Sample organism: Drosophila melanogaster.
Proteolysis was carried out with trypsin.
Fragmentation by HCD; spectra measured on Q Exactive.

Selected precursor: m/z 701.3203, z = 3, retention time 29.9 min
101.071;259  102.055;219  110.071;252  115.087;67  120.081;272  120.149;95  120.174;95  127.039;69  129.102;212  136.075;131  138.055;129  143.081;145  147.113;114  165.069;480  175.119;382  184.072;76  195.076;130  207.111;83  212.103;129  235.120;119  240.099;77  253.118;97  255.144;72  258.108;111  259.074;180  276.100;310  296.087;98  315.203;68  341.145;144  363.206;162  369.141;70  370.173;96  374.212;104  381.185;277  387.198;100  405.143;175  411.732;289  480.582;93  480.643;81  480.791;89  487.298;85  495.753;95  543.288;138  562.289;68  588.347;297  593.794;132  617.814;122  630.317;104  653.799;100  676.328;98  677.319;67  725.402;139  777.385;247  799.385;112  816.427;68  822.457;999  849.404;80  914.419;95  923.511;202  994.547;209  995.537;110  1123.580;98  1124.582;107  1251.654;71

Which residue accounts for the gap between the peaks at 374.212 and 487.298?
A residue mass of 113.084, that of leucine or isoleucine (L/I), matches the observed gap of 113.086.

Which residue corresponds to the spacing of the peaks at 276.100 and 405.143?
The residue mass of glutamate (E) is 129.043, which matches the gap of 129.043.

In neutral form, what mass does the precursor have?
2100.939 Da [(m/z − 1.00728) × 3].

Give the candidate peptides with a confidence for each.
#1 M[+15.9949]QETDTEQEATPHTIQAR | very strong

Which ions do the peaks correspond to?
y1: 175.119
y3: 374.212
y4: 487.298
y5: 588.347
y6: 725.402
y6(2+): 363.206
y7: 822.457
y7(2+): 411.732
y8: 923.511
y9: 994.547
y10: 1123.580
y10(2+): 562.289
y11: 1251.654
y15(2+): 849.404
b2: 276.100
b3: 405.143
y11-NH3(2+): 617.814
b2-CH4SO: 212.103
b2-NH3: 259.074
b3-CH4SO: 341.145
int(PH): 235.120
int(QE-H2O): 240.099
int(QE): 258.108
imm. Q: 101.071
imm. E: 102.055
imm. H: 110.071
y10 isotope: 1124.582